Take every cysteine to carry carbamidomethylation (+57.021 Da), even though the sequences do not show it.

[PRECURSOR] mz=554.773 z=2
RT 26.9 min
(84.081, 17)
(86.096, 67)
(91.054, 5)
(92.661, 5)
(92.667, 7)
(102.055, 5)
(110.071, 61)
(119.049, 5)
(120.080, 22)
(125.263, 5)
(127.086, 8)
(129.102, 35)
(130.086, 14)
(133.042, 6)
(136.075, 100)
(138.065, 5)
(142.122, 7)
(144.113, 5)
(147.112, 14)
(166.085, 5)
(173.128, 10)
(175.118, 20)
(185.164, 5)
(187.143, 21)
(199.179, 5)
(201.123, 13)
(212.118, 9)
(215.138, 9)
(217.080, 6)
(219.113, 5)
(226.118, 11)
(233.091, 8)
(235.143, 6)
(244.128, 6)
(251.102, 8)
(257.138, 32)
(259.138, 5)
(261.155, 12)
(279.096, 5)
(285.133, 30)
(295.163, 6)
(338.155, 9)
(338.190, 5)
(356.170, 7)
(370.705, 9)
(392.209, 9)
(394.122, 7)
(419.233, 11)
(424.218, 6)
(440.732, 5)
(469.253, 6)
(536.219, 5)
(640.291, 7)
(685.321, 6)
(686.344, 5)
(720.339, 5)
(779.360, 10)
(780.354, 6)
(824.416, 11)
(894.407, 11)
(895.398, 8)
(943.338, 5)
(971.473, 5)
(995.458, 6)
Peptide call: HFAISEYNK (99%)
Modified residues: none | Elemental formula: C51H73N13O15 | Monoisotopic mass: 1107.5349 Da | Measured neutral mass: 1107.531 Da | Order not shown by the fragments: S5-E6
Interpreted peaks:
84.08 Imm-K-NH3
86.10 Imm-L/I
102.06 Imm-E
110.07 Imm-H
120.08 Imm-F
129.10 y1-H2O
130.09 y1-NH3
136.08 Imm-Y
147.11 y1
173.13 internal-IS-CO
201.12 internal-IS
217.08 internal-SE
219.11 internal-FA
244.13 y2-NH3
257.14 a2
261.16 y2
285.13 b2
338.16 b3-H2O
356.17 b3
424.22 y3
469.25 b4
640.29 y5
685.32 b6
824.42 y7
971.47 y8

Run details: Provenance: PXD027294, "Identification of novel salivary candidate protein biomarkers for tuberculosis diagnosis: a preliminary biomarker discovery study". Source organism: Homo sapiens. Experimental condition: material: saliva. Digest: trypsin. Fragmentation by HCD; spectra measured on Q Exactive.